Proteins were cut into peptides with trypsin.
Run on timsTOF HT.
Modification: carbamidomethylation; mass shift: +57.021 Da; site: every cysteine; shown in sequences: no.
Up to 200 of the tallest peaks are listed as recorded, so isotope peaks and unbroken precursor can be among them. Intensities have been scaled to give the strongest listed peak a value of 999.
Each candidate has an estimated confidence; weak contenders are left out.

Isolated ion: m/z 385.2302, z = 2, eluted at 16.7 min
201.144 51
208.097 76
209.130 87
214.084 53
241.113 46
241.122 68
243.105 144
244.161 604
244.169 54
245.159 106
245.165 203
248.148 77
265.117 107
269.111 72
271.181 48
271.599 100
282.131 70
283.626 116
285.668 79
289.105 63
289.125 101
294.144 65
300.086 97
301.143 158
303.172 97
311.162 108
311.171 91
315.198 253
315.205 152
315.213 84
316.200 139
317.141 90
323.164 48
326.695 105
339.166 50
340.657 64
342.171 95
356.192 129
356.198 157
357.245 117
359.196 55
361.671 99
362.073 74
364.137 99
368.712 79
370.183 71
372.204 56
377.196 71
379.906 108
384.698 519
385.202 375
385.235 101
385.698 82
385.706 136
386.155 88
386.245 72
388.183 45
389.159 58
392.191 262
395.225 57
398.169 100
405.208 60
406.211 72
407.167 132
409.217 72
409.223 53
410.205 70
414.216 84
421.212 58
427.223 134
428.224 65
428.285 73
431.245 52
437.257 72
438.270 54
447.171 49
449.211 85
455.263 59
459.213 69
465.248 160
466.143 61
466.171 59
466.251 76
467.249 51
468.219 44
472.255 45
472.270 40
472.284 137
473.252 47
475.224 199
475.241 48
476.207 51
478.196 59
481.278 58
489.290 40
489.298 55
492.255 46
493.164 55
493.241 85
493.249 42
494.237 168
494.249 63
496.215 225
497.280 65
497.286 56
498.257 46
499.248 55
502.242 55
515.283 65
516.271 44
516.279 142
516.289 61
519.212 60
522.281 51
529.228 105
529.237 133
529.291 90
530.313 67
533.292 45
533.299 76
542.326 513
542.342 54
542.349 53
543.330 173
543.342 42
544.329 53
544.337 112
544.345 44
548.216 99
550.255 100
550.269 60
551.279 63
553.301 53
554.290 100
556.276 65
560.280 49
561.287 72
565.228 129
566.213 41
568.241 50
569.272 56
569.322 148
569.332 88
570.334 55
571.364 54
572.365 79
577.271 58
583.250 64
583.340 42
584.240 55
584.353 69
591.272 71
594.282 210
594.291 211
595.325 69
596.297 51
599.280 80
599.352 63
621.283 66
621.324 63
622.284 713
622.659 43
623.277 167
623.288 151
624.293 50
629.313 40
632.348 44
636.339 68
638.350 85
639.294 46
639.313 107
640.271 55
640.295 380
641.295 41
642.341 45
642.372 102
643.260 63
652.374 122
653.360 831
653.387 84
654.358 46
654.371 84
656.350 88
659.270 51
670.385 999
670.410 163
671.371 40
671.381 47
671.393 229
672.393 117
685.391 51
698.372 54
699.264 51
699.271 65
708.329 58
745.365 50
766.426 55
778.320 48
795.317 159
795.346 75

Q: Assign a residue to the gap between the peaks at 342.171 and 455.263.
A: Observed 113.092, residue mass 113.084, matched to leucine or isoleucine (L/I).

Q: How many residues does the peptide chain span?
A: Peptide length = 7 residues.

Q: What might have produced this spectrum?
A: VQNIAPK
Match confidence: 0.98
Also possible: n/a

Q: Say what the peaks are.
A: 244.161 y_2, 315.205 y_3, 428.285 y_4, 542.326 y_5, 670.385 y_6, 342.171 b_3, 455.263 b_4, 653.360 y_6-NH3, 437.257 b_4-H2O, 356.192 int(QNI), 245.165 y_2 13C, 543.330 y_5 13C, 544.329 y_5 13C2, 544.337 y_5 13C2, 654.358 y_6-NH3 13C

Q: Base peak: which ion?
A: The m/z 670.385 peak is y_6, meaning the last 6 residues (QNIAPK), charge 1+.

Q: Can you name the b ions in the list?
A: b3 and b4.